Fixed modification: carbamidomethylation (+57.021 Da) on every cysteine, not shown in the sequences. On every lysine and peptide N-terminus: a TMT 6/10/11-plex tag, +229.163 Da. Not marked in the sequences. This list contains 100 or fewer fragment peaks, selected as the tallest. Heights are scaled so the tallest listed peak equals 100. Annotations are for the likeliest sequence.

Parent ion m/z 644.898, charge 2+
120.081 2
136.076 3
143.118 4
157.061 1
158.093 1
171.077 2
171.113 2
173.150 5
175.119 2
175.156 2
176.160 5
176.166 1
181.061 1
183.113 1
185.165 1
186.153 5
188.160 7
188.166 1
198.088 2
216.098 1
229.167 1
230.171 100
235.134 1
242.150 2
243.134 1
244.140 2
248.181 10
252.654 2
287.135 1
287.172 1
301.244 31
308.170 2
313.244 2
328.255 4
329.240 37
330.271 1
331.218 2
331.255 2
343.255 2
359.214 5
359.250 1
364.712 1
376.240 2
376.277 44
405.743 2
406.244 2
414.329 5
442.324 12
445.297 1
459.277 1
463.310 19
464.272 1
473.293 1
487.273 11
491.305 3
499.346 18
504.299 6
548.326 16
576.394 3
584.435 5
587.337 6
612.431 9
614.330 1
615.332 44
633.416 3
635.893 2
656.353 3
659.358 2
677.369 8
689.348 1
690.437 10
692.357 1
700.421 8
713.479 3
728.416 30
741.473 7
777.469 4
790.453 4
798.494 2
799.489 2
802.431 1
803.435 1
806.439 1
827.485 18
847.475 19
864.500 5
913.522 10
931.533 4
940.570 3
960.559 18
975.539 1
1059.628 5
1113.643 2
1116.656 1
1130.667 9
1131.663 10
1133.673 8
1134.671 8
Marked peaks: y1 376.277, y2 491.305, y3 548.326, y4 677.369, y5 790.453, y6 847.475, y7 960.559, b1 329.240, b2 442.324, b3 499.346, b4 612.431, b5 741.473, b6 798.494, b7 913.522, y1-NH3 359.250, y2-H2O 473.293, y4-H2O 659.358, a1 301.244, a2 414.329, a4 584.435, a5 713.479, p-H2O 2+ 635.893, cleaved tag 230.171
Matches:
* VIGLEGDK: 99%
Modifications: only the fixed ones
Chemical formula: C52[13C]8H103N11[15N]2O17
Calculated monoisotopic mass: 1287.7804 Da
Intensity explained: 52%
Cleavages seen: 7 of 7
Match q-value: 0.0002
Precursor neutral mass: 1287.781 Da
Order not fixed by the main ion series: none
Apparently also in the isolation window: EQQIVIQSSGGLSK (3+, m/z 644.71): y2 463.310, b2 487.273, y3 576.394, b3 615.332, y4 633.416, y5 690.437, b4 728.416, y6 777.469, b5 827.485, y7 864.500, b6 940.570

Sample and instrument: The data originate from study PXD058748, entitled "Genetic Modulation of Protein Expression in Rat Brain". organism=Rattus norvegicus. Experimental condition: material: whole brain. Proteolytic enzyme: trypsin. MS/MS on Orbitrap Fusion, fragmentation by HCD.